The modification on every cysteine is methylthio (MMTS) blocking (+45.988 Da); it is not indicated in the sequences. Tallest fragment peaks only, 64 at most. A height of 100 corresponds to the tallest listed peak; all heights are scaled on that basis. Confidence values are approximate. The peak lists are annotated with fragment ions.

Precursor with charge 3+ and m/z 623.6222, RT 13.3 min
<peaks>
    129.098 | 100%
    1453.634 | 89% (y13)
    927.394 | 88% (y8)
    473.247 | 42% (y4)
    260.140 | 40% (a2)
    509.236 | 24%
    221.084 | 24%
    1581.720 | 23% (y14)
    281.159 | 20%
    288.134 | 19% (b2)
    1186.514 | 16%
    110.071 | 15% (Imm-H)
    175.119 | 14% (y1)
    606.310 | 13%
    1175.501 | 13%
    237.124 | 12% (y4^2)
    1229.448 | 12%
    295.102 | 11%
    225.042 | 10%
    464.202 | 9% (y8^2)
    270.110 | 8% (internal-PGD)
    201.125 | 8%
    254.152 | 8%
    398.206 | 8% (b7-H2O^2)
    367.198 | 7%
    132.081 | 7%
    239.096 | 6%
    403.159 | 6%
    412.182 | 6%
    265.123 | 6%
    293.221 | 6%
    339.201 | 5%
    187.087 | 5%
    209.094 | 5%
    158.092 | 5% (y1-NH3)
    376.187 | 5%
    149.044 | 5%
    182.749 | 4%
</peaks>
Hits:
1) TWKPGDKEPCAHPNSR: 90%
Explained intensity: 53% | Bonds covered: 5 of 15 | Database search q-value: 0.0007 | Neutral mass: 1867.845 Da | Order not fixed by the main ion series: T1-W2, P4-E8, P9-H12, P13-S15

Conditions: This one is from Acipenser baerii. Digestion enzyme: trypsin. The instrument used was Orbitrap Exploris 480.